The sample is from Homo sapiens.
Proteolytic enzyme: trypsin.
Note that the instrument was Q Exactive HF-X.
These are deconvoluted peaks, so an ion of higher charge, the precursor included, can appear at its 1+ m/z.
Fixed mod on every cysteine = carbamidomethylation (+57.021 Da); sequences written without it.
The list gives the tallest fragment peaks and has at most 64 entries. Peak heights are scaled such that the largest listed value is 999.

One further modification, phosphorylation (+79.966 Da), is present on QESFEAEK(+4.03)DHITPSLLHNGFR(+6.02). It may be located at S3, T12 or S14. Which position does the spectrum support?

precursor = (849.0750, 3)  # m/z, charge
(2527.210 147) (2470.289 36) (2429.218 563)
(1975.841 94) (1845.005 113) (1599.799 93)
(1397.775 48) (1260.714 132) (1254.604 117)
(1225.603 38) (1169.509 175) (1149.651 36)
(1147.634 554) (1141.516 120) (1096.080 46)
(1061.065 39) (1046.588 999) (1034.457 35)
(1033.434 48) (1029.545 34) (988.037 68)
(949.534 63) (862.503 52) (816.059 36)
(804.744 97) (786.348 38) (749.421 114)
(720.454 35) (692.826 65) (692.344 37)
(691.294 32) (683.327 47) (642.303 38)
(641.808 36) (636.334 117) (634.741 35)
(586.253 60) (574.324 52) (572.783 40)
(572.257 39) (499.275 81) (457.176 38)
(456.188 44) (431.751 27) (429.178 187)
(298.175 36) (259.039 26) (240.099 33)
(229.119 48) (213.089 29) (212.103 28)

The evidence from y10 at 1147.634, y11 at 1260.714 and y16 at 1845.005 fits S3 and not T12. When tested against y9 at 1046.588, y10 at 1147.634 and y11 at 1260.714, the placement at S3 holds and the placement at S14 does not. The modification is placed on S3, which gives QES(+79.97)FEAEK(+4.03)DHITPSLLHNGFR(+6.02).

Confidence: 0.99
Fragment ions: 240.099 (b2-H2O), 298.175 (int. PSL), 431.751 (y7^2), 499.275 (y4), 574.324 (y10^2), 634.741 (b10-NH3^2), 636.334 (y5), 691.294 (b11-NH3^2), 749.421 (y6), 862.503 (y7), 949.534 (y8), 1033.434 (b8), 1046.588 (y9), 1061.065 (y18^2), 1147.634 (y10), 1260.714 (y11), 1397.775 (y12), 1845.005 (y16)